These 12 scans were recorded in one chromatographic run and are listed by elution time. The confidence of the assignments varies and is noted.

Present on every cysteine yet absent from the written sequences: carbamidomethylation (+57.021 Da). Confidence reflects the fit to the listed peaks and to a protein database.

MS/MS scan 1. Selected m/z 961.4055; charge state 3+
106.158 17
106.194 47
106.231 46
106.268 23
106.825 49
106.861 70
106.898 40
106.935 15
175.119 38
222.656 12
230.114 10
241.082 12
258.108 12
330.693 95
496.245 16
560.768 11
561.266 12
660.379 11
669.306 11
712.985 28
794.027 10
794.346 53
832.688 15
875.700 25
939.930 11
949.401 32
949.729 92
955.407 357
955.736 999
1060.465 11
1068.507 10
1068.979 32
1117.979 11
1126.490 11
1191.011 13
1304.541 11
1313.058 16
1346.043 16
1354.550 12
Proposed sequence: QEEDEDEEQ(deam)QRESEESEDSELRR, 0.40; alternatively QEEDEDEEQQ(deam)RESEESEDSELRR, 0.35; alternatively QEEDEDEEQQR(cit)ESEESEDSELRR, 0.10
Positional isomers that this scan does not fully resolve.
Observed mass: 2881.195 Da
Peaks accounted for (top candidate):
106.158 17 unassigned
106.194 47 unassigned
106.231 46 unassigned
106.268 23 unassigned
106.825 49 unassigned
106.861 70 unassigned
106.898 40 unassigned
106.935 15 unassigned
175.119 38 y1
222.656 12 y3++
230.114 10 a2
241.082 12 b2-NH3
258.108 12 b2
330.693 95 y5++
496.245 16 y8++
560.768 11 y9++
561.266 12 y9++ isotope
660.379 11 y5
669.306 11 unassigned
712.985 28 unassigned
794.027 10 unassigned
794.346 53 unassigned
832.688 15 y20+++
875.700 25 y21+++
939.930 11 y15++
949.401 32 unassigned
949.729 92 unassigned
955.407 357 precursor-H2O+++
955.736 999 precursor-NH3+++
1060.465 11 y17-NH3++
1068.507 10 unassigned
1068.979 32 y17++
1117.979 11 y18-NH3++
1126.490 11 y18++
1191.011 13 y19++
1304.541 11 y21-NH3++
1313.058 16 y21++
1346.043 16 b22-NH3++
1354.550 12 b22++

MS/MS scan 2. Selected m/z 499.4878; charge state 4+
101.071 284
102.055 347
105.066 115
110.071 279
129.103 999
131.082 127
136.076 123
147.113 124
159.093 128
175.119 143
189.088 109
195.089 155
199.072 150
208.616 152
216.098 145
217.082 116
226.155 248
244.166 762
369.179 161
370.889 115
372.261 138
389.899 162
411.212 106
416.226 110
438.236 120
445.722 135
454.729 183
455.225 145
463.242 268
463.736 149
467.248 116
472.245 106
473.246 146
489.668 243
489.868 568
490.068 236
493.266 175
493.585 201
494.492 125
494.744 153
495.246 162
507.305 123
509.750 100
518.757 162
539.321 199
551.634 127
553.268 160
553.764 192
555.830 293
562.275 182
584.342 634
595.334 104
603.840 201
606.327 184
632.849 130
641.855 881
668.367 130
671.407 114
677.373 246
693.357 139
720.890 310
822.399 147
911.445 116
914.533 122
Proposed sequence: GHSN(deam)VWNSHPKNYGPGSR, 0.10; alternatively GHSNVWN(deam)SHPKNYGPGSR, 0.10; alternatively GHSNVWNSHPKN(deam)YGPGSR, 0.05
Positional isomers that this scan does not fully resolve.
Observed mass: 1993.922 Da
Peaks accounted for (top candidate):
101.071 284 unassigned
102.055 347 unassigned
105.066 115 unassigned
110.071 279 imm(H)
129.103 999 unassigned
131.082 127 unassigned
136.076 123 imm(Y)
147.113 124 unassigned
159.093 128 imm(W)
175.119 143 y1
189.088 109 unassigned
195.089 155 b2
199.072 150 unassigned
208.616 152 y4++
216.098 145 unassigned
217.082 116 unassigned
226.155 248 unassigned
244.166 762 unassigned
369.179 161 unassigned
370.889 115 unassigned
372.261 138 unassigned
389.899 162 unassigned
411.212 106 unassigned
416.226 110 y4
438.236 120 unassigned
445.722 135 unassigned
454.729 183 unassigned
455.225 145 unassigned
463.242 268 unassigned
463.736 149 unassigned
467.248 116 unassigned
472.245 106 unassigned
473.246 146 y5
489.668 243 unassigned
489.868 568 unassigned
490.068 236 unassigned
493.266 175 unassigned
493.585 201 unassigned
494.492 125 unassigned
494.744 153 unassigned
495.246 162 unassigned
507.305 123 unassigned
509.750 100 unassigned
518.757 162 unassigned
539.321 199 unassigned
551.634 127 unassigned
553.268 160 unassigned
553.764 192 unassigned
555.830 293 unassigned
562.275 182 unassigned
584.342 634 unassigned
595.334 104 unassigned
603.840 201 unassigned
606.327 184 unassigned
632.849 130 unassigned
641.855 881 unassigned
668.367 130 unassigned
671.407 114 unassigned
677.373 246 unassigned
693.357 139 unassigned
720.890 310 unassigned
822.399 147 unassigned
911.445 116 unassigned
914.533 122 unassigned

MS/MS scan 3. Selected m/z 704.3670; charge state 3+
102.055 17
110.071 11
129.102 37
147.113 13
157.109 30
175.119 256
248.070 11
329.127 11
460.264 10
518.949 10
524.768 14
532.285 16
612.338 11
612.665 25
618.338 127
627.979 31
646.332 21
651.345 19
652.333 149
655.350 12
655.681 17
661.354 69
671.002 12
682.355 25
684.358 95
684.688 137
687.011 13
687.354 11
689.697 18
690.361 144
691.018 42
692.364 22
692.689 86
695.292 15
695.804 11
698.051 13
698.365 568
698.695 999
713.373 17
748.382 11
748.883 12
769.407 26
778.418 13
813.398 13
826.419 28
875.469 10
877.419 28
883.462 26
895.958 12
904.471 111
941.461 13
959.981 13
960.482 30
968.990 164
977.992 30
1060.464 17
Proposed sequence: EEGQIPRPRPQHPERER, 0.45
Observed mass: 2110.079 Da
Peaks accounted for:
102.055 17 a1
110.071 11 imm(H)
129.102 37 unassigned
147.113 13 unassigned
157.109 30 y1-H2O
175.119 256 y1
248.070 11 unassigned
329.127 11 unassigned
460.264 10 y3
518.949 10 unassigned
524.768 14 y8++
532.285 16 b9++
612.338 11 unassigned
612.665 25 unassigned
618.338 127 y15+++
627.979 31 unassigned
646.332 21 unassigned
651.345 19 y10++
652.333 149 unassigned
655.350 12 unassigned
655.681 17 unassigned
661.354 69 y16+++
671.002 12 unassigned
682.355 25 unassigned
684.358 95 unassigned
684.688 137 unassigned
687.011 13 unassigned
687.354 11 unassigned
689.697 18 unassigned
690.361 144 unassigned
691.018 42 unassigned
692.364 22 unassigned
692.689 86 unassigned
695.292 15 unassigned
695.804 11 unassigned
698.051 13 unassigned
698.365 568 precursor-H2O+++
698.695 999 precursor-NH3+++
713.373 17 b12++
748.382 11 unassigned
748.883 12 unassigned
769.407 26 y12-NH3++
778.418 13 unassigned
813.398 13 unassigned
826.419 28 b14++
875.469 10 unassigned
877.419 28 unassigned
883.462 26 unassigned
895.958 12 b15-NH3++
904.471 111 b15++
941.461 13 unassigned
959.981 13 b16-H2O++
960.482 30 b16-NH3++
968.990 164 b16++
977.992 30 unassigned
1060.464 17 unassigned

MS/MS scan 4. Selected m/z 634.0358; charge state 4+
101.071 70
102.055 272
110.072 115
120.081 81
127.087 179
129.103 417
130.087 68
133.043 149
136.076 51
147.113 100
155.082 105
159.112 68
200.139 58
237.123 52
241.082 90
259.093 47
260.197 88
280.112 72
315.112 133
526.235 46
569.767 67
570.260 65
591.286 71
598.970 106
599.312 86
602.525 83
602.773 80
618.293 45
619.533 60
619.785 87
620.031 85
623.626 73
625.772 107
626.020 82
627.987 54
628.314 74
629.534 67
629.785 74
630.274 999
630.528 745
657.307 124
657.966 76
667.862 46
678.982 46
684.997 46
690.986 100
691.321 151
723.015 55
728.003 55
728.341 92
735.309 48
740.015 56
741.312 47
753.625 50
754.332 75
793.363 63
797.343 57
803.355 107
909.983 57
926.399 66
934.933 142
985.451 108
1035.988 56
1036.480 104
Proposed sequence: GPCFTTGSCDDHCKNKEHLLR selected as M+1, 0.55
Observed mass: 2532.114 Da (M+1 peak)
Peaks accounted for:
101.071 70 unassigned
102.055 272 imm(E)
110.072 115 imm(H)
120.081 81 imm(F)
127.087 179 a2
129.103 417 unassigned
130.087 68 unassigned
133.043 149 imm(C(cam))
136.076 51 unassigned
147.113 100 unassigned
155.082 105 b2
159.112 68 unassigned
200.139 58 unassigned
237.123 52 unassigned
241.082 90 unassigned
259.093 47 unassigned
260.197 88 unassigned
280.112 72 unassigned
315.112 133 b3
526.235 46 unassigned
569.767 67 unassigned
570.260 65 unassigned
591.286 71 unassigned
598.970 106 unassigned
599.312 86 unassigned
602.525 83 unassigned
602.773 80 unassigned
618.293 45 unassigned
619.533 60 y20++++
619.785 87 y20++++ isotope
620.031 85 y20++++ 2nd isotope
623.626 73 y15+++
625.772 107 unassigned
626.020 82 unassigned
627.987 54 unassigned
628.314 74 unassigned
629.534 67 precursor-NH3++++
629.785 74 precursor-NH3++++ isotope
630.274 999 unassigned
630.528 745 unassigned
657.307 124 y16+++
657.966 76 unassigned
667.862 46 y10++
678.982 46 unassigned
684.997 46 unassigned
690.986 100 y17+++
691.321 151 y17+++ isotope
723.015 55 unassigned
728.003 55 unassigned
728.341 92 unassigned
735.309 48 unassigned
740.015 56 y18+++
741.312 47 unassigned
753.625 50 unassigned
754.332 75 unassigned
793.363 63 y19+++
797.343 57 unassigned
803.355 107 unassigned
909.983 57 unassigned
926.399 66 y15-NH3++
934.933 142 y15++
985.451 108 y16++
1035.988 56 y17++
1036.480 104 unassigned

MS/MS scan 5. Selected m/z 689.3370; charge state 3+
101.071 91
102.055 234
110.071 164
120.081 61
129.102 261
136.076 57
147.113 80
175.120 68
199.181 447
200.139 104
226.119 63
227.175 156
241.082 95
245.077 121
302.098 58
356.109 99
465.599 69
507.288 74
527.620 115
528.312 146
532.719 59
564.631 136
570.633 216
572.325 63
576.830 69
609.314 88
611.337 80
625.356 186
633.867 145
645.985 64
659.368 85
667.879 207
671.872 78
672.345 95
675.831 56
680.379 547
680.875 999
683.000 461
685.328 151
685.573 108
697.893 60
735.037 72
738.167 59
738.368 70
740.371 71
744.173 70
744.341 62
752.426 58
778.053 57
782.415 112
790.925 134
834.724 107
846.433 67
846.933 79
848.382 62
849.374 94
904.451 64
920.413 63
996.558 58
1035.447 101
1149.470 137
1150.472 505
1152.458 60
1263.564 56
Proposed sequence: unidentified
Observed mass: 2064.989 Da

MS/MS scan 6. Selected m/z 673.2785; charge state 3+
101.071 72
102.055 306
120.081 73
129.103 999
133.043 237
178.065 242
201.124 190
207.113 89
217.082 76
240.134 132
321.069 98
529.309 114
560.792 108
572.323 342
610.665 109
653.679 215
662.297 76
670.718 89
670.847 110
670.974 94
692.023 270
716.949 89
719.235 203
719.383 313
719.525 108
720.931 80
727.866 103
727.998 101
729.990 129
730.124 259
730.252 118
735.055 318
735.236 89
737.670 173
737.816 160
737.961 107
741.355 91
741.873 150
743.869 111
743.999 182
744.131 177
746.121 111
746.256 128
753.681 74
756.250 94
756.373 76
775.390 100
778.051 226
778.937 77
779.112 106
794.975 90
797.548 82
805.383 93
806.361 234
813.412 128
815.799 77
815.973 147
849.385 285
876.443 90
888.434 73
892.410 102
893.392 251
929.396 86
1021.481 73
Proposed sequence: CCSEMSELKSPICQ(deam)CK, 0.85
Formula: C78H132N22O30S5
Explained intensity: 27%
Observed mass: 2016.814 Da
Peaks accounted for:
101.071 72 unassigned
102.055 306 imm(E)
120.081 73 unassigned
129.103 999 y1-H2O
133.043 237 a1
178.065 242 unassigned
201.124 190 unassigned
207.113 89 unassigned
217.082 76 unassigned
240.134 132 unassigned
321.069 98 b2
529.309 114 unassigned
560.792 108 unassigned
572.323 342 unassigned
610.665 109 unassigned
653.679 215 unassigned
662.297 76 unassigned
670.718 89 unassigned
670.847 110 unassigned
670.974 94 unassigned
692.023 270 unassigned
716.949 89 unassigned
719.235 203 unassigned
719.383 313 unassigned
719.525 108 unassigned
720.931 80 unassigned
727.866 103 unassigned
727.998 101 unassigned
729.990 129 unassigned
730.124 259 unassigned
730.252 118 unassigned
735.055 318 unassigned
735.236 89 unassigned
737.670 173 unassigned
737.816 160 unassigned
737.961 107 unassigned
741.355 91 y12++
741.873 150 unassigned
743.869 111 unassigned
743.999 182 unassigned
744.131 177 unassigned
746.121 111 unassigned
746.256 128 unassigned
753.681 74 unassigned
756.250 94 unassigned
756.373 76 unassigned
775.390 100 unassigned
778.051 226 unassigned
778.937 77 unassigned
779.112 106 unassigned
794.975 90 unassigned
797.548 82 unassigned
805.383 93 unassigned
806.361 234 y6
813.412 128 unassigned
815.799 77 unassigned
815.973 147 unassigned
849.385 285 y14++
876.443 90 unassigned
888.434 73 unassigned
892.410 102 unassigned
893.392 251 y7
929.396 86 y15++
1021.481 73 y8

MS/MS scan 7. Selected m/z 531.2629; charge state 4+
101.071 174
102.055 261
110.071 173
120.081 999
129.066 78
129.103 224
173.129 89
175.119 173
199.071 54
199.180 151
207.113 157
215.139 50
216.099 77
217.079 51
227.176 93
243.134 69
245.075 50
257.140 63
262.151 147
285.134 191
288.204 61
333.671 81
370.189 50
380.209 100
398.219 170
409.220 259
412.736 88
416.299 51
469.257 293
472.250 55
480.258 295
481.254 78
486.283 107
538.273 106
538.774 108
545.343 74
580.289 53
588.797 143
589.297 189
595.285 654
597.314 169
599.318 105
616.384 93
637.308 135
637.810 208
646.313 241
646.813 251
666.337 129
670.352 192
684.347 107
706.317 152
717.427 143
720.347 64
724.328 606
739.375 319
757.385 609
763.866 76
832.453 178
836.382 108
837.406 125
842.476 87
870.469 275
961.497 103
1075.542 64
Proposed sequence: HFLAQSFN(deam)TNEDTAEKLR, 0.95
Formula: C92H140N26O32
Explained intensity: 50%
Observed mass: 2121.022 Da
Peaks accounted for:
101.071 174 imm(Q)
102.055 261 imm(E)
110.071 173 imm(H)
120.081 999 imm(F)
129.066 78 unassigned
129.103 224 unassigned
173.129 89 unassigned
175.119 173 y1
199.071 54 unassigned
199.180 151 unassigned
207.113 157 unassigned
215.139 50 unassigned
216.099 77 unassigned
217.079 51 unassigned
227.176 93 unassigned
243.134 69 unassigned
245.075 50 unassigned
257.140 63 a2
262.151 147 unassigned
285.134 191 b2
288.204 61 y2
333.671 81 b6-H2O++
370.189 50 unassigned
380.209 100 b3-H2O
398.219 170 b3
409.220 259 unassigned
412.736 88 unassigned
416.299 51 y3
469.257 293 b4
472.250 55 y8-H2O++
480.258 295 unassigned
481.254 78 y8++
486.283 107 unassigned
538.273 106 y9++
538.774 108 y9++ isotope
545.343 74 y4
580.289 53 b5-NH3
588.797 143 y10++
589.297 189 y10++ isotope
595.285 654 unassigned
597.314 169 b5
599.318 105 unassigned
616.384 93 y5
637.308 135 y11-H2O++
637.810 208 y11-H2O++ isotope
646.313 241 y11++
646.813 251 y11++ isotope
666.337 129 b6-H2O
670.352 192 unassigned
684.347 107 b6
706.317 152 unassigned
717.427 143 y6
720.347 64 unassigned
724.328 606 unassigned
739.375 319 unassigned
757.385 609 unassigned
763.866 76 unassigned
832.453 178 y7
836.382 108 unassigned
837.406 125 unassigned
842.476 87 unassigned
870.469 275 unassigned
961.497 103 y8
1075.542 64 y9

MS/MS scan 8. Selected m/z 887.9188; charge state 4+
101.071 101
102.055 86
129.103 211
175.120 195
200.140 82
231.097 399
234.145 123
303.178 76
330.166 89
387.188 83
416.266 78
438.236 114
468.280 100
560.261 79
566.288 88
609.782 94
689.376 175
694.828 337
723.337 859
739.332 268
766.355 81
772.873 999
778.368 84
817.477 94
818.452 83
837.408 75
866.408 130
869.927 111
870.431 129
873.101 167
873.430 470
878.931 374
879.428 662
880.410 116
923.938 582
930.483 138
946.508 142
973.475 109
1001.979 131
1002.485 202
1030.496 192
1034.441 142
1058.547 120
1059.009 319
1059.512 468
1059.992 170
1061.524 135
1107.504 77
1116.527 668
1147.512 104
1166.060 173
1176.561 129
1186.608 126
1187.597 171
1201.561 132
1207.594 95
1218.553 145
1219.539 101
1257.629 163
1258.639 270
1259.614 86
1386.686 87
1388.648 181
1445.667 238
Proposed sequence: EKETN(deam)GDTTGIAVDGGGVAGSTQVIAEEDYDHRR, 0.75
Observed mass: 3547.646 Da
Peaks accounted for:
101.071 101 imm(Q)
102.055 86 a1
129.103 211 unassigned
175.120 195 y1
200.140 82 unassigned
231.097 399 unassigned
234.145 123 unassigned
303.178 76 unassigned
330.166 89 unassigned
387.188 83 b3
416.266 78 unassigned
438.236 114 unassigned
468.280 100 y3
560.261 79 unassigned
566.288 88 y4-NH3
609.782 94 b12++
689.376 175 unassigned
694.828 337 unassigned
723.337 859 unassigned
739.332 268 unassigned
766.355 81 unassigned
772.873 999 unassigned
778.368 84 unassigned
817.477 94 unassigned
818.452 83 unassigned
837.408 75 unassigned
866.408 130 unassigned
869.927 111 unassigned
870.431 129 unassigned
873.101 167 unassigned
873.430 470 unassigned
878.931 374 unassigned
879.428 662 y15-H2O++
880.410 116 unassigned
923.938 582 y16++
930.483 138 unassigned
946.508 142 unassigned
973.475 109 y17++
1001.979 131 y18++
1002.485 202 y18++ isotope
1030.496 192 y19++
1034.441 142 b10
1058.547 120 unassigned
1059.009 319 y20++
1059.512 468 y20++ isotope
1059.992 170 unassigned
1061.524 135 unassigned
1107.504 77 y21-H2O++
1116.527 668 y21++
1147.512 104 b11
1166.060 173 y22++
1176.561 129 unassigned
1186.608 126 unassigned
1187.597 171 unassigned
1201.561 132 y23++
1207.594 95 unassigned
1218.553 145 b12
1219.539 101 unassigned
1257.629 163 unassigned
1258.639 270 unassigned
1259.614 86 unassigned
1386.686 87 unassigned
1388.648 181 unassigned
1445.667 238 unassigned

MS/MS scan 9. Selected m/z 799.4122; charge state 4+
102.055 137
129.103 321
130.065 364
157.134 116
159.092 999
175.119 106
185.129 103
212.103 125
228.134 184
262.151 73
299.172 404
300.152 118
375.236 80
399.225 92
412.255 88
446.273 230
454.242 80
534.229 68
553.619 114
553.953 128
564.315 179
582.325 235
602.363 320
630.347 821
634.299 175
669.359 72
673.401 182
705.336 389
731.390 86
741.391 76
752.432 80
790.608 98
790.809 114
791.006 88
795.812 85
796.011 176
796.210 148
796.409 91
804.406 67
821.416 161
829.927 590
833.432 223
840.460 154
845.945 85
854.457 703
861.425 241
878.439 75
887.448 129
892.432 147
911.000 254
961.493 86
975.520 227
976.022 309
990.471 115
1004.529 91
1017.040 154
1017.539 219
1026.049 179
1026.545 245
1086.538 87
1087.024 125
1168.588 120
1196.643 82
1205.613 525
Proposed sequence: LNALKPDNRIESEGGLIETWNPNNKPFQ, 0.90
Formula: C141H220N40O45
Explained intensity: 35%
Observed mass: 3193.620 Da
Peaks accounted for:
102.055 137 imm(E)
129.103 321 unassigned
130.065 364 unassigned
157.134 116 unassigned
159.092 999 imm(W)
175.119 106 unassigned
185.129 103 unassigned
212.103 125 unassigned
228.134 184 b2
262.151 73 unassigned
299.172 404 b3
300.152 118 unassigned
375.236 80 unassigned
399.225 92 unassigned
412.255 88 b4
446.273 230 unassigned
454.242 80 int PNNK
534.229 68 unassigned
553.619 114 unassigned
553.953 128 unassigned
564.315 179 unassigned
582.325 235 unassigned
602.363 320 unassigned
630.347 821 unassigned
634.299 175 unassigned
669.359 72 unassigned
673.401 182 unassigned
705.336 389 unassigned
731.390 86 unassigned
741.391 76 unassigned
752.432 80 b7
790.608 98 unassigned
790.809 114 unassigned
791.006 88 unassigned
795.812 85 unassigned
796.011 176 unassigned
796.210 148 unassigned
796.409 91 unassigned
804.406 67 unassigned
821.416 161 unassigned
829.927 590 unassigned
833.432 223 unassigned
840.460 154 unassigned
845.945 85 b16-NH3++
854.457 703 b16++
861.425 241 unassigned
878.439 75 unassigned
887.448 129 unassigned
892.432 147 unassigned
911.000 254 b17++
961.493 86 unassigned
975.520 227 b18++
976.022 309 b18++ isotope
990.471 115 unassigned
1004.529 91 unassigned
1017.040 154 b19-H2O++
1017.539 219 b19-NH3++
1026.049 179 b19++
1026.545 245 b19++ isotope
1086.538 87 unassigned
1087.024 125 y19++
1168.588 120 unassigned
1196.643 82 unassigned
1205.613 525 unassigned

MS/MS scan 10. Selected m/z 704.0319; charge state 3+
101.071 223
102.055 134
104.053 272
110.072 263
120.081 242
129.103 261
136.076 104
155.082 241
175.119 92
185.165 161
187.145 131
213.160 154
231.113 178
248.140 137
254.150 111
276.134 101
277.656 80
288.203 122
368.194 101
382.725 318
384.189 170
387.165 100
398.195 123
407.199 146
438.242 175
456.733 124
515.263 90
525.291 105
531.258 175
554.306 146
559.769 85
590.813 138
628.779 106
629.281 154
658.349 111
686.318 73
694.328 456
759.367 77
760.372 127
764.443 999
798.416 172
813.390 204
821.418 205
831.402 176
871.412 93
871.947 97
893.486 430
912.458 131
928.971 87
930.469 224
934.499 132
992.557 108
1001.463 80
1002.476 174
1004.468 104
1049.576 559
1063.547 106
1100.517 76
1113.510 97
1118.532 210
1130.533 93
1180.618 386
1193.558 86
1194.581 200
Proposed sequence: PGVNFGGTTVMGVEPLHELR, 0.99
Formula: C93H148N26O28S
Explained intensity: 57%
Observed mass: 2109.074 Da
Peaks accounted for:
101.071 223 unassigned
102.055 134 imm(E)
104.053 272 imm(M)
110.072 263 imm(H)
120.081 242 imm(F)
129.103 261 unassigned
136.076 104 unassigned
155.082 241 b2
175.119 92 y1
185.165 161 unassigned
187.145 131 unassigned
213.160 154 unassigned
231.113 178 unassigned
248.140 137 unassigned
254.150 111 b3
276.134 101 unassigned
277.656 80 y4++
288.203 122 y2
368.194 101 b4
382.725 318 y6++
384.189 170 unassigned
387.165 100 unassigned
398.195 123 unassigned
407.199 146 unassigned
438.242 175 y7-H2O++
456.733 124 unassigned
515.263 90 b5
525.291 105 y9++
531.258 175 unassigned
554.306 146 y4
559.769 85 unassigned
590.813 138 y10++
628.779 106 unassigned
629.281 154 unassigned
658.349 111 unassigned
686.318 73 unassigned
694.328 456 unassigned
759.367 77 unassigned
760.372 127 unassigned
764.443 999 y6
798.416 172 y15++
813.390 204 b9-H2O
821.418 205 unassigned
831.402 176 b9
871.412 93 unassigned
871.947 97 y16++
893.486 430 y7
912.458 131 b10-H2O
928.971 87 y17++
930.469 224 b10
934.499 132 unassigned
992.557 108 y8
1001.463 80 unassigned
1002.476 174 unassigned
1004.468 104 unassigned
1049.576 559 y9
1063.547 106 unassigned
1100.517 76 b12-H2O
1113.510 97 unassigned
1118.532 210 b12
1130.533 93 unassigned
1180.618 386 y10
1193.558 86 unassigned
1194.581 200 unassigned

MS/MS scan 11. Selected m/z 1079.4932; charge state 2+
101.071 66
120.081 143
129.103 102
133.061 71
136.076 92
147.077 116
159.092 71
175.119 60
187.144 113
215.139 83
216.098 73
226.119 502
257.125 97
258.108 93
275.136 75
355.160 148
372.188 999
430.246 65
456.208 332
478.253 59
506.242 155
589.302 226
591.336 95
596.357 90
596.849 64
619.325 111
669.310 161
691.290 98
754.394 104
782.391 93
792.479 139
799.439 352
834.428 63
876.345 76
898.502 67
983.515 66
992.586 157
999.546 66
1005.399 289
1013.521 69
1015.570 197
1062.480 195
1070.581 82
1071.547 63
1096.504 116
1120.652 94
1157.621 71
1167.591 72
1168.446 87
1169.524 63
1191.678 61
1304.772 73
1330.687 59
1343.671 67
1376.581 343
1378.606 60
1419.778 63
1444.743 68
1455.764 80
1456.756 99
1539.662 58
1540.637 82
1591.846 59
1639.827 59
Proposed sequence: GIFGMIYPGCPSTFEEPQQ, 0.90
Formula: C97H140N22O30S2
Explained intensity: 39%
Observed mass: 2156.972 Da
Peaks accounted for:
101.071 66 imm(Q)
120.081 143 imm(F)
129.103 102 unassigned
133.061 71 unassigned
136.076 92 imm(Y)
147.077 116 y1
159.092 71 unassigned
175.119 60 unassigned
187.144 113 unassigned
215.139 83 unassigned
216.098 73 unassigned
226.119 502 unassigned
257.125 97 y2-H2O
258.108 93 y2-NH3
275.136 75 y2
355.160 148 y3-NH3
372.188 999 y3
430.246 65 unassigned
456.208 332 unassigned
478.253 59 unassigned
506.242 155 b5
589.302 226 unassigned
591.336 95 a6
596.357 90 unassigned
596.849 64 unassigned
619.325 111 b6
669.310 161 unassigned
691.290 98 int PSTFEE
754.394 104 a7
782.391 93 b7
792.479 139 unassigned
799.439 352 unassigned
834.428 63 unassigned
876.345 76 unassigned
898.502 67 unassigned
983.515 66 unassigned
992.586 157 unassigned
999.546 66 unassigned
1005.399 289 unassigned
1013.521 69 unassigned
1015.570 197 unassigned
1062.480 195 y9
1070.581 82 unassigned
1071.547 63 unassigned
1096.504 116 b10
1120.652 94 unassigned
1157.621 71 unassigned
1167.591 72 unassigned
1168.446 87 unassigned
1169.524 63 unassigned
1191.678 61 unassigned
1304.772 73 unassigned
1330.687 59 unassigned
1343.671 67 unassigned
1376.581 343 y12
1378.606 60 unassigned
1419.778 63 unassigned
1444.743 68 unassigned
1455.764 80 unassigned
1456.756 99 unassigned
1539.662 58 y13
1540.637 82 unassigned
1591.846 59 unassigned
1639.827 59 unassigned

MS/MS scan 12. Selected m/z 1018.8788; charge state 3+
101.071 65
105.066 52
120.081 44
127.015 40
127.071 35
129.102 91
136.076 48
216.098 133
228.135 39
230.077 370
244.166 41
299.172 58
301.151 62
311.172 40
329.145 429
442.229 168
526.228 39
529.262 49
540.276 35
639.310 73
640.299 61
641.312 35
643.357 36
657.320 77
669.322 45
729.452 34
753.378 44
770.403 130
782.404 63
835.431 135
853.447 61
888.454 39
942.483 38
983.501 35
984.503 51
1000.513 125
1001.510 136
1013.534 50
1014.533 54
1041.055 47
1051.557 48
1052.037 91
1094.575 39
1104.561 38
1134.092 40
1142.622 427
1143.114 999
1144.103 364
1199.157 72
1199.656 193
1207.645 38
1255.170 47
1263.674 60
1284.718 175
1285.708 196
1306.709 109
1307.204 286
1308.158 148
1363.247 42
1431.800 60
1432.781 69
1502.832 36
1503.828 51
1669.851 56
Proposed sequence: DNVISQIPSQVQELAFPGSAKDIENLIK selected as M+1, 0.45; alternatively DNVISQIPSQVQ(deam)ELAFPGSAKDIENLIK, 0.10; alternatively DNVISQIPSQ(deam)VQELAFPGSAKDIENLIK, 0.10; alternatively DNVISQIPSQVQELAFPGSAKDIEN(deam)LIK, 0.05
Observed mass: 3053.615 Da (M+1 peak)
Peaks accounted for (top candidate):
101.071 65 imm(Q)
105.066 52 unassigned
120.081 44 imm(F)
127.015 40 unassigned
127.071 35 unassigned
129.102 91 y1-H2O
136.076 48 unassigned
216.098 133 int GSA
228.135 39 unassigned
230.077 370 b2
244.166 41 y4++
299.172 58 unassigned
301.151 62 a3
311.172 40 unassigned
329.145 429 b3
442.229 168 b4
526.228 39 unassigned
529.262 49 b5
540.276 35 int PSQVQ
639.310 73 b6-H2O
640.299 61 b6-NH3
641.312 35 unassigned
643.357 36 unassigned
657.320 77 b6
669.322 45 int PSQVQE
729.452 34 y6
753.378 44 b7-NH3
770.403 130 b7
782.404 63 unassigned
835.431 135 unassigned
853.447 61 unassigned
888.454 39 unassigned
942.483 38 unassigned
983.501 35 unassigned
984.503 51 unassigned
1000.513 125 unassigned
1001.510 136 unassigned
1013.534 50 unassigned
1014.533 54 unassigned
1041.055 47 unassigned
1051.557 48 unassigned
1052.037 91 unassigned
1094.575 39 unassigned
1104.561 38 unassigned
1134.092 40 y21-NH3++
1142.622 427 y21++
1143.114 999 y21++ isotope
1144.103 364 unassigned
1199.157 72 y22++
1199.656 193 y22++ isotope
1207.645 38 unassigned
1255.170 47 unassigned
1263.674 60 unassigned
1284.718 175 y12
1285.708 196 unassigned
1306.709 109 y24++
1307.204 286 y24++ isotope
1308.158 148 unassigned
1363.247 42 y25++
1431.800 60 y13
1432.781 69 unassigned
1502.832 36 y14
1503.828 51 y14 isotope
1669.851 56 unassigned

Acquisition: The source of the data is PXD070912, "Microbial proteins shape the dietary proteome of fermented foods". The sample: material: tempeh; extract: SDS lysate, S-Trap tryptic peptides. Enzymatic digestion was performed using trypsin. Peptides were fragmented with HCD and the spectra were recorded on Orbitrap Exploris 480.